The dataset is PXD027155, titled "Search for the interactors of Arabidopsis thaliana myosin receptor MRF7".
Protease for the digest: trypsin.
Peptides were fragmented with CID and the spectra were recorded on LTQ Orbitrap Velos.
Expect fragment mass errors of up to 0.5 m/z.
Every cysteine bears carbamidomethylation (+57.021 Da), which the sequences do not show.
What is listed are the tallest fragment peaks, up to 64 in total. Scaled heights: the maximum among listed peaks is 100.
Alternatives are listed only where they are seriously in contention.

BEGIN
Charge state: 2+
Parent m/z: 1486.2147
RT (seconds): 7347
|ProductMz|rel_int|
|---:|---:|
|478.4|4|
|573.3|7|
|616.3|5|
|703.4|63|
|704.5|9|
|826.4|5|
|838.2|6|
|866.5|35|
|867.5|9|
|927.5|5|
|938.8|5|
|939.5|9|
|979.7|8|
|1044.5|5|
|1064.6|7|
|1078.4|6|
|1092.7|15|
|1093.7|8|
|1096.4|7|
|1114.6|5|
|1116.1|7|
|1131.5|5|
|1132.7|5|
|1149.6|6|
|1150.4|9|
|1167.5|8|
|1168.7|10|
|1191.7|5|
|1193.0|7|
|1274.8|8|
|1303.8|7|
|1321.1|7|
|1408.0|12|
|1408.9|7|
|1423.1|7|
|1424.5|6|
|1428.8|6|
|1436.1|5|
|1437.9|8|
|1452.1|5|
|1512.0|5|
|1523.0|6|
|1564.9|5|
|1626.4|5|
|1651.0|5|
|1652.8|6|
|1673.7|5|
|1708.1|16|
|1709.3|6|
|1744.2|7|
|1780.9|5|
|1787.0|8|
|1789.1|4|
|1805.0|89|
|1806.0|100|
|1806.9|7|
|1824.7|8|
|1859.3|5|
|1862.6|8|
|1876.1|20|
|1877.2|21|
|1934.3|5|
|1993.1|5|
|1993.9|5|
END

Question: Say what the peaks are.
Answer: y4 = 478.4 | y6 = 703.4 | y6+i = 704.5 | y7 = 866.5 | y7+i = 867.5 | y8 = 979.7 | b10-18 = 1078.4 | y9 = 1092.7 | y9+i = 1093.7 | b10 = 1096.4 | b11-18 = 1149.6 | b11-17 = 1150.4 | b11 = 1167.5 | y22^2 = 1168.7 | y10 = 1191.7 | y11-17 = 1303.8 | y12 = 1408.0 | y12+i = 1408.9 | y13 = 1523.0 | y14 = 1651.0 | y15 = 1708.1 | y16-18 = 1787.0 | y16 = 1805.0 | y16+i = 1806.0 | y17 = 1876.1 | y17+i = 1877.2

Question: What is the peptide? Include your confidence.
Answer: WNYDGSSTGQAPGQDSEVILYPQAIFK
Match confidence: 0.99

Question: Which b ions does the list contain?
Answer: b10 and b11.

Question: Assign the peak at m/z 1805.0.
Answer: m/z 1805.0, ion y16, the last 16 residues (PGQDSEVILYPQAIFK), charge 1+.